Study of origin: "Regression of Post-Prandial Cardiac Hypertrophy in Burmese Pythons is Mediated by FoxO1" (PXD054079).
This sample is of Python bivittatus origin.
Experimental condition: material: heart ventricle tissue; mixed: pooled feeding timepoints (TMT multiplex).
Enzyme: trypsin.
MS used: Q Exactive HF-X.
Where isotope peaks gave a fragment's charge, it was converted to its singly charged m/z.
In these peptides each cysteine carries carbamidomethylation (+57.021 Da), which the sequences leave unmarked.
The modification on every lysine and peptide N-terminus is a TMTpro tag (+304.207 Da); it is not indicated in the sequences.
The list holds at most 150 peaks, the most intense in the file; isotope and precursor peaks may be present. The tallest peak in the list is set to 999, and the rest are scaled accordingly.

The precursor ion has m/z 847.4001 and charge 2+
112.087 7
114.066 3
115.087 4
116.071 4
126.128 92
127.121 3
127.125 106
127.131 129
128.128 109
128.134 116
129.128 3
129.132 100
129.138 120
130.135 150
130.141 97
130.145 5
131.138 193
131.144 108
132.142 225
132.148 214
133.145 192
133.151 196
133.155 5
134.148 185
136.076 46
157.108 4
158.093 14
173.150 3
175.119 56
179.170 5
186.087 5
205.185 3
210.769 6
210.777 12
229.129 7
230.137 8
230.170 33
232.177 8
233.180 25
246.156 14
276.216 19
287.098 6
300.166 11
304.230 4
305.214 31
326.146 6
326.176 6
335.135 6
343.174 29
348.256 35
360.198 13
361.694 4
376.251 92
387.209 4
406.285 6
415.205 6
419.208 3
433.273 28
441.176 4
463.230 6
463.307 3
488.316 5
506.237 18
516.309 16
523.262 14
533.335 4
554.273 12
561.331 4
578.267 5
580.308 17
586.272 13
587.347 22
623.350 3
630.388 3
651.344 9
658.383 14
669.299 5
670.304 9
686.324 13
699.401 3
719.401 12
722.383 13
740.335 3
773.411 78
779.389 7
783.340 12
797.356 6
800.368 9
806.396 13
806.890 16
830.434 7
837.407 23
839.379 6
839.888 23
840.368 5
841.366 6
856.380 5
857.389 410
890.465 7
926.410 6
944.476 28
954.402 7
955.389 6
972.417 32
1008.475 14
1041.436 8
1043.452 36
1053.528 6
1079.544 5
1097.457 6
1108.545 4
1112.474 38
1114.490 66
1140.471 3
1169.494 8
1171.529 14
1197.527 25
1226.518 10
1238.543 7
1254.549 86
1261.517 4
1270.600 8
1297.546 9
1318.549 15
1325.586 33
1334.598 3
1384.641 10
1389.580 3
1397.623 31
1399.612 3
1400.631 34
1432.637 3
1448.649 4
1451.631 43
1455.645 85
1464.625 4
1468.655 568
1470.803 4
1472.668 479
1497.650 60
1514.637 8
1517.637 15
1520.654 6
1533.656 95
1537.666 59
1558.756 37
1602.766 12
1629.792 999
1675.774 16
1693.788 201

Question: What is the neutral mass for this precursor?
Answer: The m/z less the proton mass (1.00728), all multiplied by 2, is 1692.786 Da.

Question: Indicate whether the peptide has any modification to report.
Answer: Yes: oxidation on M3.

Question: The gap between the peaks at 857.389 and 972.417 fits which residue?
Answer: The separation is 115.028, consistent with aspartate (D) at residue mass 115.027.

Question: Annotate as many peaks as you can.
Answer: 175.119 (y1 +R), 246.156 (y2 +A), 360.198 (y3 +N), 523.262 (y4 +Y), 686.324 (y5 +Y), 800.368 (y6 +N), 857.389 (y7 +G), 972.417 (y8 +D), 1043.452 (y9 +A), 1114.490 (y10 +A), 1261.517 (y11 +M[Oxidation]), 1318.549 (y12 +G), 376.251 (b1 +A), 433.273 (b2 +G), 580.308 (b3 +M[Oxidation]), 651.344 (b4 +A), 722.383 (b5 +A), 837.407 (b6 +D), 1008.475 (b8 +GN), 1171.529 (b9 +Y), 1334.598 (b10 +Y), 1448.649 (b11 +N), 157.108 (y1-18), 158.093 (y1-17), 229.129 (y2-17), 343.174 (y3-17), 506.237 (y4-17), 669.299 (y5-17), 783.340 (y6-17), 840.368 (y7-17), 954.402 (y8-18), 955.389 (y8-17), 1097.457 (y10-17), 1197.527 (y11-64), 1254.549 (y12-64), 516.309 (b3-64), 587.347 (b4-64), 658.383 (b5-64), 773.411 (b6-64), 830.434 (b7-64), 944.476 (b8-64), 1270.600 (b10-64), 1384.641 (b11-64), 348.256 (a1), 623.350 (a4), 1693.788 (precursor), 287.098 (internal DGN), 335.135 (internal GNY), 441.176 (internal NYY), 112.087 (Imm-R-17), 136.076 (Imm-Y), 305.214 (tag ion), 126.128 (reporter), 127.121 (reporter), 127.125 (reporter), 127.131 (reporter), 128.128 (reporter), 128.134 (reporter), 129.128 (reporter), 129.132 (reporter), 129.138 (reporter), 130.135 (reporter), 130.141 (reporter), 130.145 (reporter), 131.138 (reporter), 131.144 (reporter), 132.142 (reporter), 132.148 (reporter), 133.145 (reporter), 133.151 (reporter), 133.155 (reporter), 134.148 (reporter)

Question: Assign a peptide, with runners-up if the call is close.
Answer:
#1 AGM[Oxidation]AADGNYYNAR, 0.99

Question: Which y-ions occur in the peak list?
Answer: y1, y2, y3, y4, y5, y6, y7, y8, y9, y10, y11 and y12.

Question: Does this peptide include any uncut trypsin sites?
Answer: It has none.

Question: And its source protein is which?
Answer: D-glutamate cyclase, mitochondrial (DGLUCY, A0A9F2RD87), residues 396 to 408.